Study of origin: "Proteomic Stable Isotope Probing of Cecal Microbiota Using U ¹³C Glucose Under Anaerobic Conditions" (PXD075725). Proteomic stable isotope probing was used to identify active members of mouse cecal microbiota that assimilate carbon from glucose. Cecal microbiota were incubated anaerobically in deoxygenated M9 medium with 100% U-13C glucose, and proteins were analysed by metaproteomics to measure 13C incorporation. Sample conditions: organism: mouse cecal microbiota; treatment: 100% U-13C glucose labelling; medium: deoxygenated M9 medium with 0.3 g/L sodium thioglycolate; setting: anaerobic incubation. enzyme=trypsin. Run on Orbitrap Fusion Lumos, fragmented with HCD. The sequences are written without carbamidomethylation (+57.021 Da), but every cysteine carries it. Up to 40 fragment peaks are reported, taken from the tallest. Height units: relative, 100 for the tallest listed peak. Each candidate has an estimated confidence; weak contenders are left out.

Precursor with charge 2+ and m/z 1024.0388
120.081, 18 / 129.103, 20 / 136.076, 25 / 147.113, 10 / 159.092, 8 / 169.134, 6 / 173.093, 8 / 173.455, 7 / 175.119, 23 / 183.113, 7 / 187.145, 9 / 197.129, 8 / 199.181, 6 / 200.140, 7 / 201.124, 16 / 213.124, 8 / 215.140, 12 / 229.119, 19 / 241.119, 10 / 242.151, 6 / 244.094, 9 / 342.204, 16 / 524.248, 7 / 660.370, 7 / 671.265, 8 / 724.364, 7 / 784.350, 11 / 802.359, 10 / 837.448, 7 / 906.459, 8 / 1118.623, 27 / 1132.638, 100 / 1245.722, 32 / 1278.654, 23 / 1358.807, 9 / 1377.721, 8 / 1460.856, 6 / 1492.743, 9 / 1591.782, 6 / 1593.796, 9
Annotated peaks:
* 175.12 = y1
* 524.25 = y4
* 724.36 = y6
* 837.45 = y7
* 1132.64 = y10
* 1245.72 = y11
* 1358.81 = y12
* 173.09 = b2
* 802.36 = b8
* 671.27 = b7-H2O
* 784.35 = b8-H2O
* 169.13 = internal-PV-CO
* 183.11 = internal-TV-H2O
* 187.15 = internal-TI-CO
* 197.13 = internal-PV
* 201.12 = internal-TV
* 215.14 = internal-TI
* 244.09 = internal-DQ
* 136.08 = imm. Y
Best hit: TADQGDTIIPVVITVYADR (confidence 90%)
Formula: C90H147N23O31; Calculated monoisotopic mass: 2046.0633 Da; Error: -0.1 ppm; Measured neutral mass: 2046.063 Da